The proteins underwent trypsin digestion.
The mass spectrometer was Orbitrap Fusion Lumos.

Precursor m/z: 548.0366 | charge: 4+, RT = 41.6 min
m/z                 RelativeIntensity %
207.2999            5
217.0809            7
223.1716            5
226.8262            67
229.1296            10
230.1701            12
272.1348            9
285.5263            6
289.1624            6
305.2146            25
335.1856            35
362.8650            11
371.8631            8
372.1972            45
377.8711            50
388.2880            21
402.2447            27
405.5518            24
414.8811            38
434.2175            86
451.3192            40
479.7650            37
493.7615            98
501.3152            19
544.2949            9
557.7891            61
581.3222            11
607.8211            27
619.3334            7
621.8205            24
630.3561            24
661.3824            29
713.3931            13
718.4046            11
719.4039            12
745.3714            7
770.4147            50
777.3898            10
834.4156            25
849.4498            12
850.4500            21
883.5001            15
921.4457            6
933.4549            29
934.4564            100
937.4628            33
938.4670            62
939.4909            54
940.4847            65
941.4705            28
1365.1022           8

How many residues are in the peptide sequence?
The peptide is 16 residues long.

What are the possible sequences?
[+304.2071]-GREMAHQQIGM[+15.9949]EVLNR 0.99

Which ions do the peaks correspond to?
mz,ion
272.13,y2-NH3+
289.16,y2+
305.21,intact tag
372.20,b7+++
402.24,y3+
414.88,b8+++
493.76,b6++
501.32,y4+
557.79,b7++
621.82,b8++
630.36,y5+
713.39,y6-CH4SO+
770.41,y7-CH4SO+
777.39,y6+
834.42,y7+
849.45,b5+
883.50,y8-CH4SO+

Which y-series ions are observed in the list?
y2, y3, y4, y5, y6 and y7.

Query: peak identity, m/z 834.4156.
Peak at m/z 834.4156, assigned y7+: the last 7 residues (GMEVLNR), charge 1+.

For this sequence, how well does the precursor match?
We calculate m/z 548.0364, so the error is +0.3 ppm.

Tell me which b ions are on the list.
b5, b6, b7 and b8.